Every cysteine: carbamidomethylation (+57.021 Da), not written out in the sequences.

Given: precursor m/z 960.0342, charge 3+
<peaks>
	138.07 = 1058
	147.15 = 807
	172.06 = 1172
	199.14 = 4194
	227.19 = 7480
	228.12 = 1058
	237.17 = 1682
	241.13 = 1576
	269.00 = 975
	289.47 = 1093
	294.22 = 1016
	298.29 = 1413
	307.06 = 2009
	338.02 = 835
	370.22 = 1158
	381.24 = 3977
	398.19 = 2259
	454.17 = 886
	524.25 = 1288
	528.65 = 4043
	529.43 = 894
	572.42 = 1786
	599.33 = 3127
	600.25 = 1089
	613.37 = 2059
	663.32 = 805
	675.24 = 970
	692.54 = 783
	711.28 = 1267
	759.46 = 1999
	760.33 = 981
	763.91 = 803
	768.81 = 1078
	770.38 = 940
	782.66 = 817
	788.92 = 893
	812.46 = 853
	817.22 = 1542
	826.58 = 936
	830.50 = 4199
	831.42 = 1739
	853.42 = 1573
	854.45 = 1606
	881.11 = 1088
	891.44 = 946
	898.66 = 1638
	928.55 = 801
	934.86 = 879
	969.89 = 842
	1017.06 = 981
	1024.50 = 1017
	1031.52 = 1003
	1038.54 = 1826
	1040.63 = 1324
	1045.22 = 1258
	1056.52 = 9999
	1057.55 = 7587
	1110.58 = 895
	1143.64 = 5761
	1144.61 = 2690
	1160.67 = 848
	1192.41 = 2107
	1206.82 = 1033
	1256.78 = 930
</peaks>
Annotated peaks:
y1 +K: 147.15
y2 +C: 307.06
y4 +YE: 599.33
y5 +C: 759.46
y6 +A: 830.50
y8 +PE: 1056.52
y8²⁺: 528.65
y9 +S: 1143.64
y9²⁺: 572.42
b2 +GN: 172.06
b4 +PE: 398.19
b13²⁺: 711.28
y8-H2O: 1038.54
b4-NH3: 381.24
a3: 241.13
y20²⁺ or y21-H3PO4²⁺: 1192.41
y10 or y22-H3PO4²⁺: 1256.78
y4+i: 600.25
y5+i: 760.33
y6+i: 831.42
y8+i: 1057.55
y9+i: 1144.61
Peptide matches: {"GNPEPPVS[+79.9663]GEM[+15.9949]DDNSLSPEACYECK": "moderate", "GNPEPPVSGEM[+15.9949]DDNS[+79.9663]LSPEACYECK": "very low"}
Source protein: Fibrillin-1 (FBN1, P35555)
Position in protein: 2695-2719
Species: Homo sapiens
Precursor neutral mass: 2877.081 Da

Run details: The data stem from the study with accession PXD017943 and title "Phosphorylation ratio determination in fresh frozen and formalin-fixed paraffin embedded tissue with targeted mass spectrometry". Sample source (organism): Homo sapiens. Recorded for this sample: material: fresh frozen brain tissue; clinical group: glioblastoma multiforme. These spectra were measured on Orbitrap Fusion Lumos. Expect fragment mass errors of up to 0.5 m/z.